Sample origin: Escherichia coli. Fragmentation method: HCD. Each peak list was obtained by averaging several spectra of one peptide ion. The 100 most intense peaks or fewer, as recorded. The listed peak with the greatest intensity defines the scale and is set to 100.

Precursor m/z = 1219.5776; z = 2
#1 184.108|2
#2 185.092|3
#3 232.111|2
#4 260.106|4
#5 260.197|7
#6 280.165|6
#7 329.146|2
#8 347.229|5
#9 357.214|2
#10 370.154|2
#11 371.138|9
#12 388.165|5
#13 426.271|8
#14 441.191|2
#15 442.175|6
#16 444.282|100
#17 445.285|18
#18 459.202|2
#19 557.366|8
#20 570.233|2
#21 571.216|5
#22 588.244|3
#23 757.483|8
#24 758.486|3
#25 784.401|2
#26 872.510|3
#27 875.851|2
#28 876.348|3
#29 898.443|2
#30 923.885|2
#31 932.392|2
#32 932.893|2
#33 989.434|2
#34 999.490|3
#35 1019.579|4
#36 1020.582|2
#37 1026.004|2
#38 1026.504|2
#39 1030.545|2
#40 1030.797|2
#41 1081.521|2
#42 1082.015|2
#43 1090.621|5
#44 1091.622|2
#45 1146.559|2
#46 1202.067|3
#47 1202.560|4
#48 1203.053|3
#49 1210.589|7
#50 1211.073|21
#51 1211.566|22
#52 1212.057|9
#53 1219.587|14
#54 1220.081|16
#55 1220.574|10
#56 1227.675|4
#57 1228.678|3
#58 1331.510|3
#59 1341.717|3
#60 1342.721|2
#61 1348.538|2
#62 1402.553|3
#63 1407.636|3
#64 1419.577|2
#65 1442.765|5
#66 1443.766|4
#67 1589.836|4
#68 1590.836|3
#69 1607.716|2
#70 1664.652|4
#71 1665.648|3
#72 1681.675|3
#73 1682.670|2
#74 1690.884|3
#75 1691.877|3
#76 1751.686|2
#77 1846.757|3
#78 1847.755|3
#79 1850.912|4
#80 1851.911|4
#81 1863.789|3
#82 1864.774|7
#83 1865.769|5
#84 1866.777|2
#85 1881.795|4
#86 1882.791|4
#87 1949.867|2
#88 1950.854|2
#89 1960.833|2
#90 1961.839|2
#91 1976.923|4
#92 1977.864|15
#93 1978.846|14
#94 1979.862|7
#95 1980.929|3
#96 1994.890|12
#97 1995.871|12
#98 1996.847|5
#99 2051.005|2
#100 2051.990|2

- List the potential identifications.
  QMQAEC[Carbamidomethyl]TFTNHAFDSLIPSLK
Confidence in the match: 0.99

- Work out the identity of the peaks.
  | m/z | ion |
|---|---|
| 185.09 | int PS |
| 232.11 | a2+ |
| 260.11 | b2+ |
| 260.20 | y2+ |
| 329.15 | int QAE |
| 347.23 | y3+ |
| 370.15 | b3-H2O+ |
| 371.14 | b3-NH3+ |
| 388.17 | b3+ |
| 426.27 | y4-H2O+ |
| 441.19 | b4-H2O+ |
| 442.18 | b4-NH3+ |
| 444.28 | y4+ |
| 445.29 | y4+ M+1 |
| 459.20 | b4+ |
| 557.37 | y5+ |
| 570.23 | b5-H2O+ |
| 571.22 | b5-NH3+ |
| 588.24 | b5+ |
| 757.48 | y7+ |
| 758.49 | y7+ M+1 |
| 872.51 | y8+ |
| 875.85 | b15-H2O++ |
| 876.35 | b15-H2O++ M+1 |
| 932.39 | b16-H2O++ |
| 932.89 | b16-H2O++ M+1 |
| 1019.58 | y9+ |
| 1020.58 | y9+ M+1 |
| 1026.00 | y18++ |
| 1026.50 | y18++ M+1 |
| 1081.52 | y19-NH3++ |
| 1082.02 | y19-NH3++ M+1 |
| 1090.62 | y10+ |
| 1091.62 | y10+ M+1 |
| 1211.07 | precursor-NH3++ |
| 1211.57 | precursor-NH3++ M+1 |
| 1212.06 | precursor-NH3++ M+2 |
| 1219.59 | precursor++ |
| 1220.08 | precursor++ M+1 |
| 1220.57 | precursor++ M+2 |
| 1227.68 | y11+ |
| 1228.68 | y11+ M+1 |
| 1331.51 | b11-NH3+ |
| 1341.72 | y12+ |
| 1342.72 | y12+ M+1 |
| 1348.54 | b11+ |
| 1402.55 | b12-NH3+ |
| 1419.58 | b12+ |
| 1442.77 | y13+ |
| 1443.77 | y13+ M+1 |
| 1589.84 | y14+ |
| 1590.84 | y14+ M+1 |
| 1664.65 | b14-NH3+ |
| 1665.65 | b14-NH3+ M+1 |
| 1681.68 | b14+ |
| 1682.67 | b14+ M+1 |
| 1690.88 | y15+ |
| 1691.88 | y15+ M+1 |
| 1751.69 | b15-NH3+ |
| 1850.91 | y16+ |
| 1851.91 | y16+ M+1 |
| 1863.79 | b16-H2O+ |
| 1864.77 | b16-NH3+ |
| 1865.77 | b16-NH3+ M+1 |
| 1866.78 | b16-NH3+ M+2 |
| 1881.80 | b16+ |
| 1882.79 | b16+ M+1 |
| 1977.86 | b17-NH3+ |
| 1978.85 | b17-NH3+ M+1 |
| 1979.86 | b17-NH3+ M+2 |
| 1994.89 | b17+ |
| 1995.87 | b17+ M+1 |
| 1996.85 | b17+ M+2 |
| 2051.01 | y18+ |
| 2051.99 | y18+ M+1 |

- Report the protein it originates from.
  ABC transporter arginine-binding protein 1 (artJ, P30860), residues 57 to 77.